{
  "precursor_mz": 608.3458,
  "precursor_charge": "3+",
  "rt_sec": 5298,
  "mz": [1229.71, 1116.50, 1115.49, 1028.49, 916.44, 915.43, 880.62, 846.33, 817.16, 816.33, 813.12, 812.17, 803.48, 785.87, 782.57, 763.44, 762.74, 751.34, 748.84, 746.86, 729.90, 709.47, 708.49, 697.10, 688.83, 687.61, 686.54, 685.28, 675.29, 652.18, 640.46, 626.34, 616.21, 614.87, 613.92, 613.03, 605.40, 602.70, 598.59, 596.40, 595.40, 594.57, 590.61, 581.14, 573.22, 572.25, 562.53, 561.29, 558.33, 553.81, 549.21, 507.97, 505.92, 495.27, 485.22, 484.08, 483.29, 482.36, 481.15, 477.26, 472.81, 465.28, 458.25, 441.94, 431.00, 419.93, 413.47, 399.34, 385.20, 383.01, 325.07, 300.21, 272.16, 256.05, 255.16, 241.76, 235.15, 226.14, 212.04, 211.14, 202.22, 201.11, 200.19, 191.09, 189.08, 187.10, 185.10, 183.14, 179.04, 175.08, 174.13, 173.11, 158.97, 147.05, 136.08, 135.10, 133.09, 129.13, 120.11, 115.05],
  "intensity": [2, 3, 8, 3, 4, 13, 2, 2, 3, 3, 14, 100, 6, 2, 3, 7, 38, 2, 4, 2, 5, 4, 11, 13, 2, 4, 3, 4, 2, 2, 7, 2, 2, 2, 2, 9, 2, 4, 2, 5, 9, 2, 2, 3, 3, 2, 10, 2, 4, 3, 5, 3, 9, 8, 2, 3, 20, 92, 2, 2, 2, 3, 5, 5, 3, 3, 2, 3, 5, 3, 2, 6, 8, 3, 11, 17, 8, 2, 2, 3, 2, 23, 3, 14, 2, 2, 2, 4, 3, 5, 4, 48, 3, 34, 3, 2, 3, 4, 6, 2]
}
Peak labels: 175.08 = y1 | 272.16 = y2 | 385.20 = y3 | 482.36 = y4 | 241.76 = y4^2 | 595.40 = y5 | 708.49 = y6 | 880.62 = y8 | 562.53 = y10^2 | 640.46 = y11^2 | 697.10 = y12^2 | 762.74 = y13^2 | 812.17 = y14^2 | 201.11 = b2 | 300.21 = b3 | 1115.49 = b10 | 558.33 = b10^2 | 614.87 = b11^2 | 255.16 = y2-17 | 183.14 = b2-18 | 173.11 = a2 | 483.29 = y4+i | 709.47 = y6+i | 1116.50 = b10+i
Likeliest peptide: SIVMLRNEGDLLPLPR (prob. 0.99)
Modified residues: none
Intensity explained: 59%
Bonds covered: 12 of 15
Stretches of unproven order: S1-I2, N7-E8, G9-D10

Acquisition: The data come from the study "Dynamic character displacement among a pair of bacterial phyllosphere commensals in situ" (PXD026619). Organisms in this study: Rhizobium sp. Leaf68 and Sphingomonas sp. Leaf257. Protease used: trypsin. Acquisition: HCD on Orbitrap Fusion. Fragment tolerance: 0.5 m/z.